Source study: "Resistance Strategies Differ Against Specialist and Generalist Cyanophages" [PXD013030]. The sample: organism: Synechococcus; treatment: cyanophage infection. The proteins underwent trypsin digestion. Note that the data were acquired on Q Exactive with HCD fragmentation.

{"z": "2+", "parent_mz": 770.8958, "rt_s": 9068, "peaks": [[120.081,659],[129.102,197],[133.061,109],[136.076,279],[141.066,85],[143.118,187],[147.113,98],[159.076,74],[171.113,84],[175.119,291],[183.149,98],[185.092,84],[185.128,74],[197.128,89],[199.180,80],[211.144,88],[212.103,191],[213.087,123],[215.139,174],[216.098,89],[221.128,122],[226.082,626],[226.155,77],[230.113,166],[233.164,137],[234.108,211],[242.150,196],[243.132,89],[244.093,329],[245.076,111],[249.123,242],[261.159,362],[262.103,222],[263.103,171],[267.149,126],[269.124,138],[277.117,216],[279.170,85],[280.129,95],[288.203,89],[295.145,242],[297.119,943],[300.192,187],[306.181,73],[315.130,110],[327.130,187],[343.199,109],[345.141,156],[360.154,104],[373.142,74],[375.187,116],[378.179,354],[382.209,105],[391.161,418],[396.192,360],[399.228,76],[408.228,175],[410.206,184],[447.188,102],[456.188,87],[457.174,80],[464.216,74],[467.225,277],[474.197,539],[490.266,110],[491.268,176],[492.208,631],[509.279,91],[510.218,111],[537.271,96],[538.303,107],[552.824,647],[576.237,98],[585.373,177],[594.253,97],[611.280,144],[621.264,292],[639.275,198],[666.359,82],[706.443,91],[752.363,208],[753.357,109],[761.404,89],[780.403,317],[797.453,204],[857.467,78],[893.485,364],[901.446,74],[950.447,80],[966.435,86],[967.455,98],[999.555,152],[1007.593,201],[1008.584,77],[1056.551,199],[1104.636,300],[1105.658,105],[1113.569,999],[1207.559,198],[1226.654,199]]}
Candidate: E(+57.02)GAIGYLNQSYIR
Match probability: 45%
Alternatives: (+57.02)-EGAIGYLNQSYIR (prob. 10%)
The doubt is over which residue is modified.
Neutral mass: 1539.777 Da
Assigned peaks for the leading candidate: y1 +R 175.119, y2 +I 288.203, y4 +SY 538.303, y5 +Q 666.359, y6 +N 780.403, y7 +L 893.485, y8 +Y 1056.551, y9 +G 1113.569, y10 +I 1226.654, b2 +E(+57.02)G 244.093, b3 +A 315.130, b2-H2O 226.082, b3-H2O 297.119, b4-H2O 410.206, b5-H2O 467.225, a1 159.076, a2 216.098, internal-GAI 242.150, Imm-Y 136.076